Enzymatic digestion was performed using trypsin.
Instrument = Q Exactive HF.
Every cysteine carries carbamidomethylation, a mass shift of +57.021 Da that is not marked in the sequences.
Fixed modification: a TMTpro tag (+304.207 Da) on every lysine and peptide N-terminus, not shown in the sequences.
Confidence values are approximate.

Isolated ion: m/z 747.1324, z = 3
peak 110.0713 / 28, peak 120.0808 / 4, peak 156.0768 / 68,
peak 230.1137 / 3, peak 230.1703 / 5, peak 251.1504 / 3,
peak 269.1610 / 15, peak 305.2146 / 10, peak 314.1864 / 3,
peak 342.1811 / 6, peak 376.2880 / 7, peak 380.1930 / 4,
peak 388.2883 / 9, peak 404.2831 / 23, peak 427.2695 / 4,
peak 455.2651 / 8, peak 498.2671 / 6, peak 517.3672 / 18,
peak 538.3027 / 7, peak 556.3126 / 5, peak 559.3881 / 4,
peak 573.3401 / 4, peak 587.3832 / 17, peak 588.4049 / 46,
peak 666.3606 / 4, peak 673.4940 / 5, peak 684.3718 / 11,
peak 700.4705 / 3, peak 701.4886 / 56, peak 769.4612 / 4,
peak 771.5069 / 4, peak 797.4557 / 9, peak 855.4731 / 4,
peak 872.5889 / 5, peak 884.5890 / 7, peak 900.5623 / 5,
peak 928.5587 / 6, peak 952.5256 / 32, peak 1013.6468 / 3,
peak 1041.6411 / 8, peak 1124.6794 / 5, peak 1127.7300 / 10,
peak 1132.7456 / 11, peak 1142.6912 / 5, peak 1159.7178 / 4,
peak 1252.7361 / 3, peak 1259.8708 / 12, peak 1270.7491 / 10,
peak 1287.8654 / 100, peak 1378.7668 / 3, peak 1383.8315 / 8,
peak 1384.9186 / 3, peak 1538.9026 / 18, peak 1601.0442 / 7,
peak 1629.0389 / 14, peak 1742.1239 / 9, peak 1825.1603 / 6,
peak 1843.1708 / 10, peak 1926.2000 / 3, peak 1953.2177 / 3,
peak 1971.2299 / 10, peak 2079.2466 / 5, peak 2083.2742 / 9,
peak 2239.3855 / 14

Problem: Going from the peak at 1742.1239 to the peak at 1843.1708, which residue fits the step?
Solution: Here the gap is 101.0469, a match for threonine (T) with its residue mass of 101.0477.

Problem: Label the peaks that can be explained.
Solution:
y1 +H: 156.0768
y2 +L: 269.1610
y4 +TQ: 498.2671
y7 +PFL: 855.4731
y8 +P: 952.5256
y11 +PGK: 1538.9026
b1 +V: 404.2831
b2 +L: 517.3672
b3 +A: 588.4049
b4 +L: 701.4886
b7 +PGK: 1287.8654
b8 +P: 1384.9186
b10 +PF: 1629.0389
b11 +L: 1742.1239
b12 +T: 1843.1708
b13 +Q: 1971.2299
y2-H2O: 251.1504
y3-NH3: 380.1930
b12-H2O: 1825.1603
b13-H2O: 1953.2177
a1: 376.2880
a4: 673.4940
a7: 1259.8708
a10: 1601.0442
precursor: 2239.3855
internal TQ: 230.1137
internal PPF: 342.1811
internal PPFL: 455.2651
internal PPFLT: 556.3126
internal PGK: 587.3832
internal PPFLTQ: 684.3718
internal LPGK: 700.4705
internal PGKPPF: 928.5587
H immonium: 110.0713
F immonium: 120.0808
intact tag: 305.2146

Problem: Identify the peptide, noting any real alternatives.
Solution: VLALPGKPPFLTQLH, probability 0.99

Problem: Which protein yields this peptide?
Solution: Protein kinase C beta type (Prkcb, P68403), residues 393 to 407 (not unique: other genes encoding it, 1).

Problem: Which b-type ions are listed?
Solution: b1, b2, b3, b4, b7, b8, b10, b11, b12 and b13.

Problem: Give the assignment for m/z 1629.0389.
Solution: m/z: 1629.0389 | Ion: b10 | Description: the first 10 residues (VLALPGKPPF), charge 1+

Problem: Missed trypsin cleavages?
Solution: No missed cleavages.